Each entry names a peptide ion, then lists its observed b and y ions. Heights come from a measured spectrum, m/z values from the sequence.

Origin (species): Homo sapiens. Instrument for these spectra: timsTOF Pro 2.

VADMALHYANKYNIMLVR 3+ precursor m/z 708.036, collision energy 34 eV
274.187 (270) y2
286.140 (898) b3
387.271 (438) y3
488.217 (326) b5
518.312 (932) y4
518.802 (112) y8(2+)
575.824 (595) y9(2+)
601.301 (146) b6
611.342 (999) y10(2+)
631.396 (539) y5
689.335 (662) b12(2+)
692.874 (404) y11(2+)
738.360 (270) b7
745.439 (977) y6
761.403 (292) y12(2+)
817.945 (471) y13(2+)
853.464 (326) y14(2+)
868.418 (292) b15(2+)
908.502 (258) y7
918.984 (595) y15(2+)
972.461 (270) b9
976.498 (651) y16(2+)
1012.016 (505) y17(2+)
1036.597 (517) y8
1150.640 (247) y9
1221.677 (258) y10
1384.741 (517) y11

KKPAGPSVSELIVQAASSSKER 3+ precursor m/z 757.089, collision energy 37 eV
304.162 (715) y2
382.698 (567) y7(2+)
418.217 (938) y8(2+)
432.257 (271) y3
482.246 (654) y9(2+)
491.272 (925) b10(2+)
519.289 (395) y4
531.781 (160) y10(2+)
547.814 (839) b11(2+)
604.356 (851) b12(2+)
606.321 (259) y5
644.865 (284) y12(2+)
653.890 (679) b13(2+)
693.353 (604) y6
717.919 (728) b14(2+)
764.390 (469) y7
832.473 (259) b17(2+)
835.427 (913) y8
958.508 (617) y19(2+)
963.485 (296) y9
981.536 (826) b10
983.552 (160) b20(2+)
1007.034 (999) y20(2+)
1062.554 (123) y10
1094.620 (604) b11
1207.704 (345) b12
1288.722 (271) y12
1306.773 (358) b13
1504.797 (247) y14

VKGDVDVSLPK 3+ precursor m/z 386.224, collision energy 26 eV
244.166 (999) y2
285.192 (939) b3
357.250 (819) y3
400.219 (220) b4
444.282 (220) y4
499.287 (619) b5
543.350 (200) y5
614.314 (779) b6
658.377 (579) y6
713.383 (440) b7

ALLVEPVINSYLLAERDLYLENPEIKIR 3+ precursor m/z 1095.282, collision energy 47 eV
298.213 (670) b3
397.281 (145) b4
416.298 (565) y3
499.785 (421) y8(2+)
526.324 (789) b5
529.382 (315) y4
722.445 (355) b7
755.477 (289) y6
930.005 (289) y15(2+)
986.547 (565) y16(2+)
1225.158 (145) y20(2+)
1274.710 (315) y10
1331.234 (329) y22(2+)
1379.760 (999) y23(2+)
1444.282 (539) y24(2+)
1493.816 (565) y25(2+)
1550.358 (158) y26(2+)

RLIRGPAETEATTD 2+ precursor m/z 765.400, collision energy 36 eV
539.378 (186) b4
637.268 (847) y6
764.489 (186) b7
766.310 (999) y7
991.421 (169) y10
1373.691 (406) y13

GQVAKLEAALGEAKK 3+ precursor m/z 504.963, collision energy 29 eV
285.156 (355) b3
346.245 (342) y3
399.229 (657) b8(2+)
458.759 (697) y9(2+)
475.287 (131) y4
484.288 (276) b5
532.309 (999) y5
579.348 (171) y11(2+)
584.322 (749) b12(2+)
614.867 (776) y12(2+)
645.393 (868) y6
664.401 (657) y13(2+)
716.430 (421) y7
726.414 (342) b7
787.467 (802) y8
797.452 (500) b8
868.489 (605) b9
916.510 (131) y9
1029.594 (460) y10

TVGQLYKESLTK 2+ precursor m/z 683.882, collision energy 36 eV
201.123 (438) b2
248.160 (530) y2
258.145 (285) b3
361.245 (214) y3
386.203 (438) b4
448.277 (316) y4
499.287 (428) b5
577.319 (510) y5
662.351 (122) b6
705.414 (489) y6
790.446 (224) b7
868.477 (469) y7
919.488 (265) b8
981.562 (550) y8
1119.604 (235) b10
1166.642 (999) y10

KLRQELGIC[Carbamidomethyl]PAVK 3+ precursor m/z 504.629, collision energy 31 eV
242.186 (184) b2
398.287 (400) b3
413.251 (999) b7(2+)
414.271 (384) y4
469.793 (860) b8(2+)
526.346 (169) b4
574.302 (353) y5
655.389 (569) b5
692.392 (353) y12(2+)
744.407 (154) y7
768.473 (430) b6
825.494 (738) b7
938.578 (369) b8
986.534 (476) y9

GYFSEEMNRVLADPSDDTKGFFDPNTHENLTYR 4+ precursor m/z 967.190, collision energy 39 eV
221.092 (333) b2
368.160 (760) b3
439.230 (341) y3
517.257 (85) y8(2+)
557.735 (94) b9(2+)
607.269 (265) b10(2+)
622.805 (999) y10(2+)
666.357 (495) y5
680.318 (649) y11(2+)
855.897 (341) y14(2+)
919.945 (435) y15(2+)
932.458 (341) y7
963.912 (85) b17(2+)
970.469 (589) y16(2+)
1027.982 (598) y17(2+)
1033.506 (85) y8
1085.495 (350) y18(2+)
1177.538 (239) y20(2+)
1235.051 (546) y21(2+)
1244.602 (102) y10
1311.576 (230) b23(2+)
1326.615 (85) b11
1512.679 (102) b13

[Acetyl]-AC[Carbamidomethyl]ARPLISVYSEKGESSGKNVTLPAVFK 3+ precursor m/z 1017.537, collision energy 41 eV
464.287 (537) y4
561.340 (999) y5
775.471 (518) y7
852.425 (833) b15(2+)
874.540 (185) y8
1089.036 (629) b20(2+)
1379.216 (629) b26(2+)

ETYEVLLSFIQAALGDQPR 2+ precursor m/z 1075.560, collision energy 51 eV
400.230 (739) y3
515.257 (440) y4
523.203 (619) b4
572.279 (420) y5
622.272 (440) b5
685.363 (200) y6
735.356 (999) b6
756.400 (579) y7
827.437 (460) y8
848.440 (440) b7
955.496 (639) y9
1068.580 (959) y10
1195.625 (500) b10
1215.648 (420) y11
1302.680 (919) y12
1415.764 (200) y13
1528.848 (559) y14
1578.841 (400) b14